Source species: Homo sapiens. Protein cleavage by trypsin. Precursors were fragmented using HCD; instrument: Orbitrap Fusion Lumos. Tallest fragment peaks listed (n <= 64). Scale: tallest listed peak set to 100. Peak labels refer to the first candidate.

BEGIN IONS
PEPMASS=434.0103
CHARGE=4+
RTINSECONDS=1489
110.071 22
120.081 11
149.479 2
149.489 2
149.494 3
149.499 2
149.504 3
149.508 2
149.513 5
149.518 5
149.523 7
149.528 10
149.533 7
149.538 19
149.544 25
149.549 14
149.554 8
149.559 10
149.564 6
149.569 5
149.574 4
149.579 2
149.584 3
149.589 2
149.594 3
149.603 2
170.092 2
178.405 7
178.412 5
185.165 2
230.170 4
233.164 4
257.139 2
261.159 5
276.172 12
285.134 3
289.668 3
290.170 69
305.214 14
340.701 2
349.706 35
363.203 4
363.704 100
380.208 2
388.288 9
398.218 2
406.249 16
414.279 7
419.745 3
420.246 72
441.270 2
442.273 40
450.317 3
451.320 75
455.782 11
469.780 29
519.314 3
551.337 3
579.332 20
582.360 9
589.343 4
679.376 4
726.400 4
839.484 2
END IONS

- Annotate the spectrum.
  y1 +K[TMTpro] = 451.320, y2 +M = 582.360, b1 +[TMTpro]-H = 442.273, b2 +H = 579.332, b2^2+ = 290.170, b3 +F = 726.400, b3^2+ = 363.704, b4 +L = 839.484, b4^2+ = 420.246, b5^2+ +V = 469.780, b6^2+ +V = 519.314, y3-NH3 = 679.376, a1 = 414.279, a2 = 551.337, int(FL-CO) = 233.164, int(HF-CO) = 257.139, int(FL) = 261.159, int(HF) = 285.134, int(HFL) = 398.218, imm(H) = 110.071, imm(F) = 120.081, whole tag = 305.214

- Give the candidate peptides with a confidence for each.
  [TMTpro]-HHFLVVNMK[TMTpro], probability 0.99

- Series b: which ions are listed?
  b1, b2, b3, b4, b5 and b6.

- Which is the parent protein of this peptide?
  Phosphatidylethanolamine-binding protein 1 (PEBP1, P30086), residues 85 to 93.